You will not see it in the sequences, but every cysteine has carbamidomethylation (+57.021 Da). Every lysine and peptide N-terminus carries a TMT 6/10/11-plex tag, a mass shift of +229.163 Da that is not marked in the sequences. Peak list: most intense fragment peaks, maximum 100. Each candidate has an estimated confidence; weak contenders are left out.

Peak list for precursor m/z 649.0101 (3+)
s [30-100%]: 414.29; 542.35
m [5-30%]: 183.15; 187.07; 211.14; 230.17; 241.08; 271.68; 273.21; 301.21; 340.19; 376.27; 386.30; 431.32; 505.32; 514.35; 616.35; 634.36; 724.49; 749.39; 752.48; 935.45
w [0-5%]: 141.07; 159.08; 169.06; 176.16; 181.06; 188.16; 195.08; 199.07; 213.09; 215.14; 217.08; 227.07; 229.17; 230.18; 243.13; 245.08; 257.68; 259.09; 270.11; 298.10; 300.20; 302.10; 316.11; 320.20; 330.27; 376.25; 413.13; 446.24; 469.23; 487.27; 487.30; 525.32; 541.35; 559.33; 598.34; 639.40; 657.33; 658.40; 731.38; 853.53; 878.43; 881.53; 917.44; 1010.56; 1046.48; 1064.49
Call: ALQPLEEGEDEEK
Probability: 99%
Calculated mass: 1944.0093 Da | Error: -0.5 ppm | Intensity explained: 86% | Bonds covered: 12 of 12 | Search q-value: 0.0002 | Precursor neutral mass: 1944.008 Da
Matched peaks: [(542.35, "b3"), (414.29, "b2"), (230.17, "whole tag"), (376.27, "y1"), (301.21, "b1"), (505.32, "y2"), (183.15, "int. PL-CO"), (514.35, "a3"), (634.36, "y3"), (749.39, "y4"), (752.48, "b5"), (935.45, "y6"), (616.35, "y3-H2O"), (273.21, "a1"), (211.14, "int. PL"), (386.30, "a2"), (241.08, "int. EE-H2O"), (187.07, "int. EG"), (340.19, "int. PLE"), (724.49, "a5"), (881.53, "b6"), (487.30, "y2-H2O"), (245.08, "int. ED"), (298.10, "int. EEG-H2O"), (169.06, "int. EG-H2O"), (159.08, "int. EG-CO"), (639.40, "b4"), (217.08, "int. ED-CO"), (853.53, "a6"), (1064.49, "y7"), (259.09, "int. EE"), (878.43, "y5"), (525.32, "b3-NH3"), (243.13, "int. LE"), (316.11, "int. EEG"), (302.10, "int. GED"), (1010.56, "b7"), (227.07, "int. ED-H2O"), (1046.48, "y7-H2O"), (469.23, "int. PLEE"), (215.14, "int. LE-CO"), (731.38, "y4-H2O"), (917.44, "y6-H2O")]

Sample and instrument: This one is from Homo sapiens. The protein sample was treated with trypsin for digestion. Instrument of acquisition: Q Exactive.